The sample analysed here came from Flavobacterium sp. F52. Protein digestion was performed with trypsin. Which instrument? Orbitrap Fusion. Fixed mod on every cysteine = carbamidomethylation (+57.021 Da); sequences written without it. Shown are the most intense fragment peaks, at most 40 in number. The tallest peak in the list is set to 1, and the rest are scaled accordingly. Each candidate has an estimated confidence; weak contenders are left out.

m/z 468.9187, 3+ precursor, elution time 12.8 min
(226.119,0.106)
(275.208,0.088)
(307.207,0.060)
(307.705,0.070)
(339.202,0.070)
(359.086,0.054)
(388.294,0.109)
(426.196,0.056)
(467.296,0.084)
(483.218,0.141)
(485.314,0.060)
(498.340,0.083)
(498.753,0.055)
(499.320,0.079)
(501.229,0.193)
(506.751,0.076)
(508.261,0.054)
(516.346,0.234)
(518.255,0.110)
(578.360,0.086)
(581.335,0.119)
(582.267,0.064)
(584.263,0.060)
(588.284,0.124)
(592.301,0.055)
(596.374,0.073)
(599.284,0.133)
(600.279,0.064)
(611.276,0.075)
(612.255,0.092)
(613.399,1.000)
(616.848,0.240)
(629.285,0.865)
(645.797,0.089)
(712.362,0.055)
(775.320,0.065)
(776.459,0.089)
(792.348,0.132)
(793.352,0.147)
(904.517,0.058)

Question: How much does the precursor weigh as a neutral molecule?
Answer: The calculation (m/z − 1.00728) × 3 returns 1403.734 Da.

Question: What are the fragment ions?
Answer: y2 (275.208); y3 (388.294); y4 (516.346); y5 (613.399); y5^2 (307.207); y6 (776.459); y7 (904.517); y9^2 (581.335); y10^2 (616.848); b5 (501.229); b6 (629.285); b7 (792.348); y4-H2O (498.340); y4-NH3 (499.320); y5-NH3 (596.374); b5-H2O (483.218); b6-H2O (611.276); b6-NH3 (612.255); b7-NH3 (775.320); internal PQ (226.119); internal PQI (339.202); internal PQIK (467.296)

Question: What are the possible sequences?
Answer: GDAKEQYPQIKK [99%]

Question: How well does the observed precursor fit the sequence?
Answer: Calculated m/z: 468.9209; error: -4.7 ppm.